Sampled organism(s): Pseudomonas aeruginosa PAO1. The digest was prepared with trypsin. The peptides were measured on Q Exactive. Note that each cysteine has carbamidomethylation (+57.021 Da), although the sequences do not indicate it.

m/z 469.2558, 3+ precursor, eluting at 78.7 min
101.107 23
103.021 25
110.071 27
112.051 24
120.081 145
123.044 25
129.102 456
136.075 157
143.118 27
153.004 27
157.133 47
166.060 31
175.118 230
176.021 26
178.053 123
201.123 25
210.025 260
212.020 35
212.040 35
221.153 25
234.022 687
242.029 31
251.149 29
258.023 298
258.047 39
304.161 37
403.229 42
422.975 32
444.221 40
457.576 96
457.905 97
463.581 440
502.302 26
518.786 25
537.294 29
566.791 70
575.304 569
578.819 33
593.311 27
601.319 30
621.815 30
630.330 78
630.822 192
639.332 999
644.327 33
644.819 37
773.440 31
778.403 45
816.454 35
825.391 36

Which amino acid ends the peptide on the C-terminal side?
R, arginine.

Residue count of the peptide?
It contains 11 residues.

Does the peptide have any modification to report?
No, none.

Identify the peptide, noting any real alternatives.
KQNTRFEVVER
Confidence in the match: 0.99

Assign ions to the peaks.
175.118 -> y1+, 304.161 -> y2+, 403.229 -> y3+, 502.302 -> y4+, 778.403 -> y6+, 575.304 -> y9++, 639.332 -> y10++, 566.791 -> y9-NH3++, 630.330 -> y10-H2O++, 630.822 -> y10-NH3++, 444.221 -> b7-NH3++, 101.107 -> a1+, 463.581 -> parent-NH3+++

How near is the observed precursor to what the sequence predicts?
The error is -1.3 ppm relative to the theoretical m/z of 469.2564.

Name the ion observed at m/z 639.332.
The ion observed at m/z 639.332 is y10++. It represents the last 10 residues (QNTRFEVVER), charge 2+.

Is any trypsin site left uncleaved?
The chain stayed uncut after K1 and R5, which makes 2.